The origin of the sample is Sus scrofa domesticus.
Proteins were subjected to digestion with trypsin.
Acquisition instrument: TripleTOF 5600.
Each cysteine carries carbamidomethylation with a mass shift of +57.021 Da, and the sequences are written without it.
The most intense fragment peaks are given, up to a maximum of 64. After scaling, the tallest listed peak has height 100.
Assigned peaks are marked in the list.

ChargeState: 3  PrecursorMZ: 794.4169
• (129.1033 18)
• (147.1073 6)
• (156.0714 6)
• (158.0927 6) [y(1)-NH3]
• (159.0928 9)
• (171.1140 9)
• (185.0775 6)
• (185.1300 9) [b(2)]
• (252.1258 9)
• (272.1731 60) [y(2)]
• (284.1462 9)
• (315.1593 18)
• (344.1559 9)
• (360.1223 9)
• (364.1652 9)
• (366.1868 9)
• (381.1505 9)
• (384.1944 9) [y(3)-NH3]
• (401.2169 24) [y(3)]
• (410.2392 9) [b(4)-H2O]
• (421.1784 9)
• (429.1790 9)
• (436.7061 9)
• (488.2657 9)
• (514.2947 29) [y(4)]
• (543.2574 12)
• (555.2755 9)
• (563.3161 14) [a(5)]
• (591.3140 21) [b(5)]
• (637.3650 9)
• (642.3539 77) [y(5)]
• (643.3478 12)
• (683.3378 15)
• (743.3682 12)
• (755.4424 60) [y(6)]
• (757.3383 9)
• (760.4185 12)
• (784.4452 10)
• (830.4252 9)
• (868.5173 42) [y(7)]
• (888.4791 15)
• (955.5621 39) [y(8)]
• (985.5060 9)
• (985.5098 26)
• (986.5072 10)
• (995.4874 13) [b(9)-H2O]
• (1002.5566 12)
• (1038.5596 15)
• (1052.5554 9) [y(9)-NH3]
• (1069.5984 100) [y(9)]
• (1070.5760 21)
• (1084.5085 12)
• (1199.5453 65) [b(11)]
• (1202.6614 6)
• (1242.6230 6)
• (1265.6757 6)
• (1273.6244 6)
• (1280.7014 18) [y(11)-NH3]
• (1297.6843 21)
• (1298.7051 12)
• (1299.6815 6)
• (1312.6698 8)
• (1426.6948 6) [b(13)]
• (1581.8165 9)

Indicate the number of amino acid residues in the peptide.
A total of 21 residues.

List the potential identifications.
ALKDYTSSFADINSLLQIEPR
Chance of being right: 0.99